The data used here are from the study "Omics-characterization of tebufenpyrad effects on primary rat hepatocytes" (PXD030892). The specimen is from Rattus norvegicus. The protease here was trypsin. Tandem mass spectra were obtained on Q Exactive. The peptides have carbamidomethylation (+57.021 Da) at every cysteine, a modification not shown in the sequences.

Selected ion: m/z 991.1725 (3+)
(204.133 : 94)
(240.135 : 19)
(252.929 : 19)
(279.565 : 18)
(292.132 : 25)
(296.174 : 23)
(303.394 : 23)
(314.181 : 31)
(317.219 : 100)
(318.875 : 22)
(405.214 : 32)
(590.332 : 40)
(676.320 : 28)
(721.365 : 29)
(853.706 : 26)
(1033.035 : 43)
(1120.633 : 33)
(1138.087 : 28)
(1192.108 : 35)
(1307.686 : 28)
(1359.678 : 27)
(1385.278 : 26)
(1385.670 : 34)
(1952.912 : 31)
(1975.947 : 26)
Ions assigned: 204.13 [y2]; 296.17 [b3-H2O]; 314.18 [b3]; 317.22 [y3]; 405.21 [int(QYL)]; 590.33 [b5]; 721.37 [b6]; 1033.04 [y19^2]; 1120.63 [y10]
Putative IDs:
1) GKQYLMWGLSSDLWGEKPNTSYIIGK 90%
Elemental formula: C137H207N33O39S
Monoisotopic mass: 2970.4950 Da
Precursor error: +0.2 ppm
Share of listed intensity explained: 51%
Species: Rattus norvegicus
Observed mass: 2970.496 Da
Stretches of unproven order: G1-Q3, Y4-L5, G8-E16, K17-I23, G25-K26